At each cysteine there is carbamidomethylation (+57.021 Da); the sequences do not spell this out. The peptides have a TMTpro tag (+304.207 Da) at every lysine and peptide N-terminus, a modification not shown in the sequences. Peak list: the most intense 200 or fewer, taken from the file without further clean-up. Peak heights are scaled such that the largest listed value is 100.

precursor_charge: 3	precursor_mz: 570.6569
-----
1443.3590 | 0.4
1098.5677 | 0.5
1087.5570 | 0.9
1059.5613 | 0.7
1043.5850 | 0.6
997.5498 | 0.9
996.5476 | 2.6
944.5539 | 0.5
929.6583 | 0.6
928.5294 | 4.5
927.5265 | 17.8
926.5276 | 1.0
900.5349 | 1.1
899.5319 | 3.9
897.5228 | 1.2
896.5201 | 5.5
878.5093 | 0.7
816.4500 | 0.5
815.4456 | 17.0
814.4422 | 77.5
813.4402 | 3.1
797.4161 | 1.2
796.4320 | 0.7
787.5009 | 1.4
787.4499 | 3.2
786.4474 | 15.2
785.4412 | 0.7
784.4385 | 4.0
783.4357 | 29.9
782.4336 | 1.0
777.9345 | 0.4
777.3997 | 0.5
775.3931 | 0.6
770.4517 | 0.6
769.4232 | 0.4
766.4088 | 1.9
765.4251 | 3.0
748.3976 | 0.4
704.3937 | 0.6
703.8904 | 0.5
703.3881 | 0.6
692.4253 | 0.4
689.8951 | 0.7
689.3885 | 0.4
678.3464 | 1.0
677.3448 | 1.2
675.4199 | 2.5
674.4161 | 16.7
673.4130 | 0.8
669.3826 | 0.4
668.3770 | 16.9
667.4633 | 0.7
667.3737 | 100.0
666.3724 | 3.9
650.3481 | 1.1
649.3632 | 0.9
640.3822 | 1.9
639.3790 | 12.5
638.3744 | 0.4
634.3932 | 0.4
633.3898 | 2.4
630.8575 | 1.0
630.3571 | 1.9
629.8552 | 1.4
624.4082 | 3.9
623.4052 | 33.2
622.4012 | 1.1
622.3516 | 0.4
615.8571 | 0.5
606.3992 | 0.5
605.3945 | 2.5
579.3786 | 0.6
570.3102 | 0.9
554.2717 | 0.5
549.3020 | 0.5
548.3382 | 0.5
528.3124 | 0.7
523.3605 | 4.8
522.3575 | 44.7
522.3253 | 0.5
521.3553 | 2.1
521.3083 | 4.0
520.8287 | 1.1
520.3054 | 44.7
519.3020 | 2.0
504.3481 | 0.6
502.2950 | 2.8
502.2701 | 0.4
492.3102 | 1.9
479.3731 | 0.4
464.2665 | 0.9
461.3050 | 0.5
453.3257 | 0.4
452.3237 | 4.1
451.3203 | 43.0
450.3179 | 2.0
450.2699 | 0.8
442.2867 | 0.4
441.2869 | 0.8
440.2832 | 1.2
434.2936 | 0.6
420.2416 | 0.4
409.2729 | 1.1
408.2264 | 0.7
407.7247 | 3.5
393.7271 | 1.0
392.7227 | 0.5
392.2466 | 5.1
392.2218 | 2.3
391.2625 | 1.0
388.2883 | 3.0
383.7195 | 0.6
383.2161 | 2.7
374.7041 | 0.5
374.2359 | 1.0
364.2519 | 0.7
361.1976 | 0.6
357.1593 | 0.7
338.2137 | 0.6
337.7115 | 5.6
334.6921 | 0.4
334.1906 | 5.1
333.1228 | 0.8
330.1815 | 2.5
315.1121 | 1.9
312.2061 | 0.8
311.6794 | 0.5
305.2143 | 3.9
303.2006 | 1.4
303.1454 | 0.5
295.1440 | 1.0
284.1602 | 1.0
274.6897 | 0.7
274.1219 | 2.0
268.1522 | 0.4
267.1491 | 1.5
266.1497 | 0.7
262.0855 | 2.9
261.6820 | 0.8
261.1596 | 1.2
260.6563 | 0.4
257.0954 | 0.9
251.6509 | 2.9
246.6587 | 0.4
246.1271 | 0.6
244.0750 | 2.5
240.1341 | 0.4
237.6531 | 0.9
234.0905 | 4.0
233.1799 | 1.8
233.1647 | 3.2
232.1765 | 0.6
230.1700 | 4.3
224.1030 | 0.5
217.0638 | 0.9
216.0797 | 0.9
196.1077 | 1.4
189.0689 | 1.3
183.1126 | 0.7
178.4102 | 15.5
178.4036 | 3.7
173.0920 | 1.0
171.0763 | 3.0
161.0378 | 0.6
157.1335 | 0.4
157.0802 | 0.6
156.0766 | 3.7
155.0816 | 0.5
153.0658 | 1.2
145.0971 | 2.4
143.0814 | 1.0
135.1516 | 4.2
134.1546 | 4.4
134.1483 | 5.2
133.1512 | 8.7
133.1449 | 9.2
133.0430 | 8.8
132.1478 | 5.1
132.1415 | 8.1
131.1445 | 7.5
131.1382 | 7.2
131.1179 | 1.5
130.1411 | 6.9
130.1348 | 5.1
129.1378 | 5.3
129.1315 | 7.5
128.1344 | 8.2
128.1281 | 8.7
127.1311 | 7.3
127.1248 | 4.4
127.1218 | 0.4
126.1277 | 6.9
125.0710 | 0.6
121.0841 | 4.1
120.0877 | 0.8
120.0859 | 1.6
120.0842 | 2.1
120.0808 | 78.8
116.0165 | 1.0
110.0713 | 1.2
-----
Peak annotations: 451.3203 y1 +K; 522.3575 y2 +A; 261.6820 y2^2; 623.4052 y3 +T; 312.2061 y3^2; 783.4357 y4 +C; 392.2218 y4^2; 896.5201 y5 +I; 1043.5850 y6 +F; 392.2466 b1 +S; 520.3054 b2 +Q; 667.3737 b3 +F; 814.4422 b4 +F; 927.5265 b5 +I; 1087.5570 b6 +C; 434.2936 y1-NH3; 504.3481 y2-H2O; 605.3945 y3-H2O; 303.2006 y3-H2O^2; 765.4251 y4-H2O; 766.4088 y4-NH3; 383.2161 y4-H2O^2; 878.5093 y5-H2O; 502.2950 b2-H2O; 649.3632 b3-H2O; 650.3481 b3-NH3; 796.4320 b4-H2O; 797.4161 b4-NH3; 364.2519 a1; 492.3102 a2; 639.3790 a3; 786.4474 a4; 899.5319 a5; 1059.5613 a6; 145.0971 int TA-CO; 155.0816 int TA-H2O; 173.0920 int TA; 233.1647 int FI-CO; 234.0905 int CT-CO; 244.0750 int CT-H2O; 246.1271 int IC-CO; 261.1596 int FI; 262.0855 int CT; 267.1491 int FF-CO; 274.1219 int IC; 295.1440 int FF; 315.1121 int CTA-H2O; 333.1228 int CTA; 408.2264 int FFI; 120.0808 F immonium; 133.0430 C(cam) immonium; 305.2143 intact tag; 126.1277 tag reporter; 127.1218 tag reporter; 127.1248 tag reporter; 127.1311 tag reporter; 128.1281 tag reporter; 128.1344 tag reporter; 129.1315 tag reporter; 129.1378 tag reporter; 130.1348 tag reporter; 130.1411 tag reporter; 131.1382 tag reporter; 131.1445 tag reporter; 132.1415 tag reporter; 132.1478 tag reporter; 133.1449 tag reporter; 133.1512 tag reporter; 134.1483 tag reporter; 134.1546 tag reporter; 135.1516 tag reporter; 268.1522 int FF-CO iso1; 383.7195 y4-H2O^2 iso1; 392.7227 y4^2 iso1; 452.3237 y1 iso1; 453.3257 y1 iso2; 521.3083 b2 iso1; 523.3605 y2 iso1; 606.3992 y3-H2O iso1; 624.4082 y3 iso1; 640.3822 a3 iso1; 668.3770 b3 iso1; 669.3826 b3 iso2; 784.4385 y4 iso1; 785.4412 y4 iso2; 787.4499 a4 iso1; 815.4456 b4 iso1; 816.4500 b4 iso2; 897.5228 y5 iso1; 900.5349 a5 iso1; 928.5294 b5 iso1
Sequences that fit:
- SQFFICTAK, near certain
Mods: only the fixed ones
Molecular formula: C66[13C]14H126N14[15N]4O20S
Monoisotopic mass: 1708.9468 Da
Precursor error: +1.2 ppm
Neutral mass: 1708.949 Da
Order not shown by the fragments: none

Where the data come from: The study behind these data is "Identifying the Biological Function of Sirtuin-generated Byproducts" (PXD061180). Sampled organism(s): Homo sapiens. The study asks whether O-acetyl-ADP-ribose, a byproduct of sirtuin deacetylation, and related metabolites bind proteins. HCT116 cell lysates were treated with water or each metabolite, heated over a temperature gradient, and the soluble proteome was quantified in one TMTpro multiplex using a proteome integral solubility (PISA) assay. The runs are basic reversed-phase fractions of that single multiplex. The sample: strain: HCT116; material: cell lysate; extract: soluble fraction after 48-58 °C heat gradient; multiplexed treatments: water control, O-acetyl-ADP-ribose, ADP-ribose, nicotinamide, NAD, AMP (1 mM each). Proteolysis was carried out with trypsin. Precursors were fragmented using HCD; instrument: Orbitrap Fusion Lumos.